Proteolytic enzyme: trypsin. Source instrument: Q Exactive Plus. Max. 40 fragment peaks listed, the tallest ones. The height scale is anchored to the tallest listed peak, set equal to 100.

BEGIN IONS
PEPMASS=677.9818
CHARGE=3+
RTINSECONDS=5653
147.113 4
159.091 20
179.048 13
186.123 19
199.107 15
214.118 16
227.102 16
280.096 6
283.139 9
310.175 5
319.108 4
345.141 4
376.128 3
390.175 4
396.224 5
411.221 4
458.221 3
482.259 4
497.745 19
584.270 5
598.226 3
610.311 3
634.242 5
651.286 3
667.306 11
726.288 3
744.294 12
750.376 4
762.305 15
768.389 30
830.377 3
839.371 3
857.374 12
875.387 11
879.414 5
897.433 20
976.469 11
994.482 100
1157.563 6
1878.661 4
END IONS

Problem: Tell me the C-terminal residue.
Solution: That is lysine (K).

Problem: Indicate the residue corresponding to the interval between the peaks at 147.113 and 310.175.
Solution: The interval measures 163.062 and matches tyrosine (Y), residue mass 163.063.

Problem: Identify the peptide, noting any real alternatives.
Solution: SGSWSEQLYPEGTQATYK
Match confidence: firm, 99%
Other possibilities: nothing close

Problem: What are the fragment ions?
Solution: y1 at 147.113, y2 at 310.175, y3 at 411.221, y4 at 482.259, y5 at 610.311, y7 at 768.389, y8 at 897.433, y9 at 994.482, y9^2 at 497.745, b6 at 634.242, b7 at 762.305, b8 at 875.387, y7-H2O at 750.376, y8-H2O at 879.414, y9-H2O at 976.469, b7-H2O at 744.294, b8-H2O at 857.374, internal-PE-CO at 199.107, internal-PE at 227.102, internal-SEQ at 345.141, internal-SEQL at 458.221, internal-PEGTQA at 584.270, imm(W) at 159.091

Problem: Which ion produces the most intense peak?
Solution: The m/z 994.482 peak is y9, meaning the last 9 residues (PEGTQATYK), charge 1+.

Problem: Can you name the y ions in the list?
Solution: y1, y2, y3, y4, y5, y7, y8 and y9.

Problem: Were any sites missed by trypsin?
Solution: Zero.